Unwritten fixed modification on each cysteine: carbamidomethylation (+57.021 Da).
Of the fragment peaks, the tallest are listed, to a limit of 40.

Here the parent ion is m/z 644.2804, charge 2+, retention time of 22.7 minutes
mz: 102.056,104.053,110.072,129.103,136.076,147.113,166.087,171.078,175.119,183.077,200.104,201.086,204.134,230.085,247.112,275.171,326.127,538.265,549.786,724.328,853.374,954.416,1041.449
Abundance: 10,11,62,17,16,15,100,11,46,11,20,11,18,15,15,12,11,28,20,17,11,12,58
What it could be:
1. VM(ox)STEADYAER (confident)
PTMs: oxidation on M2
Formula: C52H82N14O22S
Precursor error: +1.1 ppm
Matched intensity: 41%
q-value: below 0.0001
From protein: Mannonate dehydratase (uxuA, A1BC77)
Position in protein: 253-263
Measured neutral mass: 1286.546 Da
Stretches of unproven order: V1-M2, A6-D7, Y8-E10
Fragment assignments: {"immonium E": 102.06, "immonium M": 104.05, "immonium Y": 136.08, "y1": 175.12, "b2": 247.11, "y4": 538.27, "y6": 724.33, "y7": 853.37, "y8": 954.42, "y9": 1041.45}

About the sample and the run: The sample was obtained from Paracoccus denitrificans PD1222. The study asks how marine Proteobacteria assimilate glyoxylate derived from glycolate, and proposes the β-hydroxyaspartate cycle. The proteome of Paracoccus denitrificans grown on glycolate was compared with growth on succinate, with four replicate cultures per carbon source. The sample: strain: PD1222; material: cells; time: mid-exponential phase; extract: SDS lysate, tryptic peptides (SP3). The proteins had been digested by trypsin. Mass spectrometer used: Q Exactive.